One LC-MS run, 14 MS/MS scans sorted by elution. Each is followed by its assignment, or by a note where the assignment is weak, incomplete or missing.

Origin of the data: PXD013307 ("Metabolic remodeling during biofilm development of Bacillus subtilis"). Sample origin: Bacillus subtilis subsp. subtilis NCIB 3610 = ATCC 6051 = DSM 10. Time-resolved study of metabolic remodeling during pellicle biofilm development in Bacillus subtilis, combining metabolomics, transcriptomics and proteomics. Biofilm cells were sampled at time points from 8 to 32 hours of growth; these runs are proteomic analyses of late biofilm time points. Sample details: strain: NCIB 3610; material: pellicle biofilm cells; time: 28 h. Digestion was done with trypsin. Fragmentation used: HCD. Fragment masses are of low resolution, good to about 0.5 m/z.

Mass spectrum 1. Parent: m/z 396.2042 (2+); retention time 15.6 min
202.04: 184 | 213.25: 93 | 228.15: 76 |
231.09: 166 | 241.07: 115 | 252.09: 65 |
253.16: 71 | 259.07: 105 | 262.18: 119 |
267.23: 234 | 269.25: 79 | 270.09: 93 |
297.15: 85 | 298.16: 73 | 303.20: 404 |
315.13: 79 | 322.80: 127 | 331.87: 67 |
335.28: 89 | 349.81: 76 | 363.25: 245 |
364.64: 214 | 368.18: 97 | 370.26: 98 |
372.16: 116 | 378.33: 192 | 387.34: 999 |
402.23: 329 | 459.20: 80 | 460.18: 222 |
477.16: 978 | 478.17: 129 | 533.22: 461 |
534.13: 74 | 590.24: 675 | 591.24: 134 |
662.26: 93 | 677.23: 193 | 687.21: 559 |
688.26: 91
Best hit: NSLNTSR [strong]
Modified residues: none
Molecular formula: C30H54N12O13
Cleavages seen: 5 of 6
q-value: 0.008
Neutral mass: 790.394 Da
Annotation: p-H2O++ at 387.34, y4 at 477.16, y5 at 590.24, y3 at 363.25, y4-NH3 at 460.18, y6 at 677.23, b2 at 202.04, y5 M+1 at 591.24, y4 M+1 at 478.17, y2 at 262.18, b3-H2O at 297.15, y4-H2O at 459.20, b3 at 315.13

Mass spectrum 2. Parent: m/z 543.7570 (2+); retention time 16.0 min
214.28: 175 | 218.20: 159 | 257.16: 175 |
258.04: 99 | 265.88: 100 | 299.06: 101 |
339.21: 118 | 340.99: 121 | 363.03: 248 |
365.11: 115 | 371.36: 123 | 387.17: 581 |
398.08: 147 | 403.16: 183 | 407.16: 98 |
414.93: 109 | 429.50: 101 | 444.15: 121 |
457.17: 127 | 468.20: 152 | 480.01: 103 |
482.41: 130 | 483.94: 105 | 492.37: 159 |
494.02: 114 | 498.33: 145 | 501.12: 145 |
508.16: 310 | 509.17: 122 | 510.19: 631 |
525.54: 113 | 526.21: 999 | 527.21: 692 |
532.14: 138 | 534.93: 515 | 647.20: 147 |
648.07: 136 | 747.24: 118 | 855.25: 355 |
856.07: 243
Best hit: unknown
Neutral mass: 1085.499 Da

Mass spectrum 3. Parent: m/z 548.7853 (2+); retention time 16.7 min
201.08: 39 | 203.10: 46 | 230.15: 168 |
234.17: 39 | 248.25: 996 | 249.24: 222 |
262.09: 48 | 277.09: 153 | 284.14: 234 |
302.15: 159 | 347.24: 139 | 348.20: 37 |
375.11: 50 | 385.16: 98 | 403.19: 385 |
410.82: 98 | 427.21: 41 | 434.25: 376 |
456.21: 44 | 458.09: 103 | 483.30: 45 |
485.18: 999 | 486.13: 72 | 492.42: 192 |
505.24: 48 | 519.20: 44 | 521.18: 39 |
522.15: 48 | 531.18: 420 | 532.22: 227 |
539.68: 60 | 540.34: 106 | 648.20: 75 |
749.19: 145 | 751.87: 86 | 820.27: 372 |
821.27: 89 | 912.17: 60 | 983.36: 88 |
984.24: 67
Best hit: IYATTDKER [weak]
Neutral mass: 1095.556 Da
Annotation: y7 at 820.27, y8++ at 492.42, b2 at 277.09, y6 at 749.19, y7++ at 410.82, y7 M+1 at 821.27, y8 at 983.36, y5 at 648.20, y8 M+1 at 984.24, p-H2O++ at 539.68, y6++ at 375.11, a5 at 522.15, y8-H2O++ at 483.30

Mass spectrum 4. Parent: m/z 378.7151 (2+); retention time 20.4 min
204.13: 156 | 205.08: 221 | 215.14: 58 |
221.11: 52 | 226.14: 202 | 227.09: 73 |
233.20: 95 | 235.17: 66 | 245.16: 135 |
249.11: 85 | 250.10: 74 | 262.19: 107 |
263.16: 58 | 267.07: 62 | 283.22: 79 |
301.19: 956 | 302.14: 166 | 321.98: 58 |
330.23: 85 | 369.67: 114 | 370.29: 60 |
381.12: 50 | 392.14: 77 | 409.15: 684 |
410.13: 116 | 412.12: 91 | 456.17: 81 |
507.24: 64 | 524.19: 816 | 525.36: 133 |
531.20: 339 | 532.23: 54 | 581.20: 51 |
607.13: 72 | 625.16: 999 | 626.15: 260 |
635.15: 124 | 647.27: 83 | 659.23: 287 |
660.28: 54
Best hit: unknown
Neutral mass: 755.416 Da

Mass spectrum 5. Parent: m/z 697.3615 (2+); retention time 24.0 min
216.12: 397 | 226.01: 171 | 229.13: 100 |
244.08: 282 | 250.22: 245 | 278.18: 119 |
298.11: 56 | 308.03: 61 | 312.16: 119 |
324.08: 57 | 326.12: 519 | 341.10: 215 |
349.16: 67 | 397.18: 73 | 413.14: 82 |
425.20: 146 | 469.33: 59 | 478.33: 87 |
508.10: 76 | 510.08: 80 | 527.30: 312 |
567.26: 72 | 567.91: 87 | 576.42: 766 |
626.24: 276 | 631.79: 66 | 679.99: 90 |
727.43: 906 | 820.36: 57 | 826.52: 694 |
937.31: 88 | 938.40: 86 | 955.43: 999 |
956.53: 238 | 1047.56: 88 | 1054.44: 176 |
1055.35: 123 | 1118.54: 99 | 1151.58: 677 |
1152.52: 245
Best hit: none found
Neutral mass: 1392.708 Da

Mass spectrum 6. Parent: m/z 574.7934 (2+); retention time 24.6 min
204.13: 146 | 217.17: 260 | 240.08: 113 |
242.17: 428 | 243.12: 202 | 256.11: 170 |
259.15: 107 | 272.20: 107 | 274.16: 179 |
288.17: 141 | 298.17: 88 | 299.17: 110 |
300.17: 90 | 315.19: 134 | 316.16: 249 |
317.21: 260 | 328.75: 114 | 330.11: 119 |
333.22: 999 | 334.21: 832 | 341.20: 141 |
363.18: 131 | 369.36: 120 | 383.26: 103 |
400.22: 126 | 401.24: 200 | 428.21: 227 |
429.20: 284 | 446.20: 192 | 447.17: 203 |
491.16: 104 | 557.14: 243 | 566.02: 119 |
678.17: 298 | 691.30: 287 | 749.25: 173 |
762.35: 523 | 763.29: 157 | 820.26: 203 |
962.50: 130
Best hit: GESIASIQSEK [strong]
Modified residues: none
Molecular formula: C47H81N13O20
Cleavages seen: 6 of 10
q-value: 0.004
Neutral mass: 1147.572 Da
Annotation: y7 at 762.35, y6 at 691.30, b3 at 274.16, b3-H2O at 256.11, y7 M+1 at 763.29, y3 at 363.18, y9 at 962.50, p-H2O++ at 566.02, y2-NH3 at 259.15, y4 at 491.16

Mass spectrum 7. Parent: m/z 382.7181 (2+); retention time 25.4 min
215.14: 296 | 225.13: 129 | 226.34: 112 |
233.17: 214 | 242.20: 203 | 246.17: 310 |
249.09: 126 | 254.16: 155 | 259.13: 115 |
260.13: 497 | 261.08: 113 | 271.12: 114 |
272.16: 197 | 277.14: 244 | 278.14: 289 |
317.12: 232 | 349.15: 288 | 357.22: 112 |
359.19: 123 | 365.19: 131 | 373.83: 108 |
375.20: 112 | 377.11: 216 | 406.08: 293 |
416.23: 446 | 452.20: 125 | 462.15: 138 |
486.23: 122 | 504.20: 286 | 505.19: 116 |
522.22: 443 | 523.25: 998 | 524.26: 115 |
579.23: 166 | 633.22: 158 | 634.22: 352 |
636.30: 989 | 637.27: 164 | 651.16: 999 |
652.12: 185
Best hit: GAGYGVLK [strong]
Modified residues: none
Molecular formula: C35H57N9O10
Cleavages seen: 5 of 7
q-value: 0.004
Neutral mass: 763.422 Da
Annotation: y6 at 636.30, y2 at 260.13, y4 at 416.23, b5 at 406.08, b4 at 349.15, y5 at 579.23, y6 M+1 at 637.27, y3 at 359.19, p-H2O++ at 373.83

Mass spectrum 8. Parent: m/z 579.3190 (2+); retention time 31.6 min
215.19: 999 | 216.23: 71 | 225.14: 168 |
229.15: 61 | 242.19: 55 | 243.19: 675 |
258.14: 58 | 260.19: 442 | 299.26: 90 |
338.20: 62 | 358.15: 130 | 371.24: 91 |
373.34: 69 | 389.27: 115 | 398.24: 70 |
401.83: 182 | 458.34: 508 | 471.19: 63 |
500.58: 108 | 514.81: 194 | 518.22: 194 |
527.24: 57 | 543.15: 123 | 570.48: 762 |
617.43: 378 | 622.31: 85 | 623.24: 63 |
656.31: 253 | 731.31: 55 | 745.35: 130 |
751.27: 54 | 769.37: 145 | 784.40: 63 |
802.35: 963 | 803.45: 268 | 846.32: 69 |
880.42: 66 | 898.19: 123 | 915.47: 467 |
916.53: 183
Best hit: RLQQNEELK [moderate]
Neutral mass: 1156.623 Da
Annotation: p-H2O++ at 570.48, y2-NH3 at 243.19, y2 at 260.19, y4 at 518.22, b6 at 769.37, y3 at 389.27, y3-H2O at 371.24, b5-H2O at 622.31, b3 at 398.24, b7-H2O at 880.42, b6-H2O at 751.27

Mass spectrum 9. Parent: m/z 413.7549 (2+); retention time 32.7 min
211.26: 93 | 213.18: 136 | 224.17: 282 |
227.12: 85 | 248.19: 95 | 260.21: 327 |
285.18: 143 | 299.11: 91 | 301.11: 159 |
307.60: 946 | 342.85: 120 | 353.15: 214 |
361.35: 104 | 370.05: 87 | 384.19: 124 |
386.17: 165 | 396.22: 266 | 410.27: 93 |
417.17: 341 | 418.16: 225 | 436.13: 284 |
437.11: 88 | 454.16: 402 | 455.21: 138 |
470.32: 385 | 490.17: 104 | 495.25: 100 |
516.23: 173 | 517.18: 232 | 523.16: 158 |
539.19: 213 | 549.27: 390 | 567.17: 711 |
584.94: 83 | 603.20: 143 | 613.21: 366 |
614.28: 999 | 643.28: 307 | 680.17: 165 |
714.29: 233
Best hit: VLPQEIK [weak]
Neutral mass: 825.495 Da
Annotation: y5 at 614.28, y5++ at 307.60, b5 at 567.17, y2 at 260.21, y4 at 517.18, a5 at 539.19, b2 at 213.18

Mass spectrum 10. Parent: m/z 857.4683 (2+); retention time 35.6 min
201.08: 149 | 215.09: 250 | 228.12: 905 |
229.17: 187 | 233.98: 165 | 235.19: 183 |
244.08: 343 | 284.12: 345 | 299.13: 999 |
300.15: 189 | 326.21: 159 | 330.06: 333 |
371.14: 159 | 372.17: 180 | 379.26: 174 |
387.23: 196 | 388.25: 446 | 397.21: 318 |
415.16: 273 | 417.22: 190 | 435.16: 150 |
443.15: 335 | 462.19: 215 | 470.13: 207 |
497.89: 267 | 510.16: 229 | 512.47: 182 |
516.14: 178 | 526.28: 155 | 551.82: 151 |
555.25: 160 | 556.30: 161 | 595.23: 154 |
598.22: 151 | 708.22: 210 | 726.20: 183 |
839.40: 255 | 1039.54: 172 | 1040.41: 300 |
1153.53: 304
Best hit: none found
Neutral mass: 1712.922 Da

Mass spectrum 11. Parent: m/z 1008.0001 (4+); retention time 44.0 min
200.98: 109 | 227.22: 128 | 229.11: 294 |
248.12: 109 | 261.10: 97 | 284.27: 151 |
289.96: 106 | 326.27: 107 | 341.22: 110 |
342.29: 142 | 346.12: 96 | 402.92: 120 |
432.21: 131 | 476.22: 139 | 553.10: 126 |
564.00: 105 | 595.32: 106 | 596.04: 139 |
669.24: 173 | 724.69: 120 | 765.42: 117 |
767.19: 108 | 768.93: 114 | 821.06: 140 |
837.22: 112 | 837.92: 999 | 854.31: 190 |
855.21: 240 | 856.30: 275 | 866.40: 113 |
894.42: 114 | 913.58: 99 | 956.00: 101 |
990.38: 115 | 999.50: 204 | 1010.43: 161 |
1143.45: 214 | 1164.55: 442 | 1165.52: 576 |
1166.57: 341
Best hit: unknown
Neutral mass: 4027.971 Da

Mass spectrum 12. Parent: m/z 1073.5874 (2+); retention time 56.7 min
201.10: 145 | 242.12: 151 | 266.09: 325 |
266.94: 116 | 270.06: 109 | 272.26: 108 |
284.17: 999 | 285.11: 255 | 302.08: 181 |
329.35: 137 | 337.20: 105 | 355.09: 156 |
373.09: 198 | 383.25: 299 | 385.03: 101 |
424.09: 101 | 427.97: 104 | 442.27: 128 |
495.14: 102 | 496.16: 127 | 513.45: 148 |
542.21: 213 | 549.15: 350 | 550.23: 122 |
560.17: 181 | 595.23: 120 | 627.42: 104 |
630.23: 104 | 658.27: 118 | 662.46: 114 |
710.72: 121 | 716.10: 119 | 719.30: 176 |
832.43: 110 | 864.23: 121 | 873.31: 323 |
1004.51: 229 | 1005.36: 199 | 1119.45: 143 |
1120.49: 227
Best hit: ISTVPSGSLALDTALGIGGYPR as its M+1 isotope [strong]
Modified residues: none
Molecular formula: C95H157N25O31
Cleavages seen: 8 of 21
Neutral mass: 2145.160 Da (M+1 peak)
Annotation: b3-H2O at 284.17, y5 at 549.15, y18++ at 873.31, b4-H2O at 383.25, y10 at 1004.51, a4 at 373.09, y11++ at 560.17, b3 at 302.08, y7 at 719.30, b2 at 201.10, y11 at 1119.45, y5 M+1 at 550.23, y8 at 832.43

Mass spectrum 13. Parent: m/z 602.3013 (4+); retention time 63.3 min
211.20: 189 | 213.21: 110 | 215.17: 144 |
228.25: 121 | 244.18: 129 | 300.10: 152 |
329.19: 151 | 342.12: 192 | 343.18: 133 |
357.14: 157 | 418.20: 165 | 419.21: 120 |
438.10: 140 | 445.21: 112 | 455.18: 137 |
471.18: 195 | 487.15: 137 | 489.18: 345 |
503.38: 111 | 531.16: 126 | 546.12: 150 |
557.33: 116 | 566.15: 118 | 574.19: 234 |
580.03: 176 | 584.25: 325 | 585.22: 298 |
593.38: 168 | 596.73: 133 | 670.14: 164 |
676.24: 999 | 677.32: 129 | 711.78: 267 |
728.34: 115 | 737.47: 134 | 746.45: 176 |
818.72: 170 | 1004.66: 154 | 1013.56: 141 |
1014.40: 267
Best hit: no confident match
Neutral mass: 2405.176 Da

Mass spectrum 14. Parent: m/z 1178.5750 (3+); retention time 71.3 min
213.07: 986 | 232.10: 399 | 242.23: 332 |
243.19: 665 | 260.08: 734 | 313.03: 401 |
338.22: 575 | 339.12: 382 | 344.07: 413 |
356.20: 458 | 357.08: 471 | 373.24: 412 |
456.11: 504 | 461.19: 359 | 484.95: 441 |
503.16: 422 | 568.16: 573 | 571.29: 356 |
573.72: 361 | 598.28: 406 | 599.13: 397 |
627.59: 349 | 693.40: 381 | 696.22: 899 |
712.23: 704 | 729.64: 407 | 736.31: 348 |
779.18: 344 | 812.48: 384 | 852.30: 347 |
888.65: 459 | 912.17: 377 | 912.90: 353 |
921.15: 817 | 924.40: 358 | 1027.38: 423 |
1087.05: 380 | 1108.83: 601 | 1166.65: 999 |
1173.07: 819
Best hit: QMIENLTNMQDYLSITELTEEILDKTEYR [strong]
Modified residues: none
Molecular formula: C152H245N37O55S2
Cleavages seen: 9 of 28
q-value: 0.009
Neutral mass: 3532.703 Da
Annotation: y9 at 1166.65, y5 at 696.22, b2 at 260.08, y18++ at 1108.83, y2 at 338.22, y4 at 568.16, y17++ at 1027.38, b3 at 373.24, a2 at 232.10, y7 at 924.40